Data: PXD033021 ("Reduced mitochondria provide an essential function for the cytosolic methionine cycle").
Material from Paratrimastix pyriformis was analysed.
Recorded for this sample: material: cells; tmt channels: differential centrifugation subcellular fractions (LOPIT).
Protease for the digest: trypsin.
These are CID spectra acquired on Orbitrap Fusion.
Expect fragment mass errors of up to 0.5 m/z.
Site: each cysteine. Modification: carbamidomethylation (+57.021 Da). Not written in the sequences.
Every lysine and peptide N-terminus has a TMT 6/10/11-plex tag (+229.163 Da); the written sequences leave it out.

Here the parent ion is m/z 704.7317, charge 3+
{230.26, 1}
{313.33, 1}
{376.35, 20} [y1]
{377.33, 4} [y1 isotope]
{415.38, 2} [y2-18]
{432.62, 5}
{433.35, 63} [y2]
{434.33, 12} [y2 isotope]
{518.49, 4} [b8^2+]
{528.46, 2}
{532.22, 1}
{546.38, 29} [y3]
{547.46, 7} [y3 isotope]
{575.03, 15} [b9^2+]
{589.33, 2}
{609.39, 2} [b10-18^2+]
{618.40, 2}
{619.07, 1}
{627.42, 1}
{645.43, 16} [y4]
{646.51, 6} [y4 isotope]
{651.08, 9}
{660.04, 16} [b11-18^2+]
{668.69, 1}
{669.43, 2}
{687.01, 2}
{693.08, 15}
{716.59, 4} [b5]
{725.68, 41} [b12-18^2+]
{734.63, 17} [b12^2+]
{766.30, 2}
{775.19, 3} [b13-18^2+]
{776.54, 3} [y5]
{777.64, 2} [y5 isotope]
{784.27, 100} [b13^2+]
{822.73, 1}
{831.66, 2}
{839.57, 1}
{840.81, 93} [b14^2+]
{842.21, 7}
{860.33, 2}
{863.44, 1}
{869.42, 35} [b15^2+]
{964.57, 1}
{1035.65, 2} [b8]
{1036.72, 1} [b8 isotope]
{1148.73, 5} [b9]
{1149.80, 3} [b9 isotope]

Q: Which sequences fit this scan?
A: QASSIFDGLSTMVIGK 0.99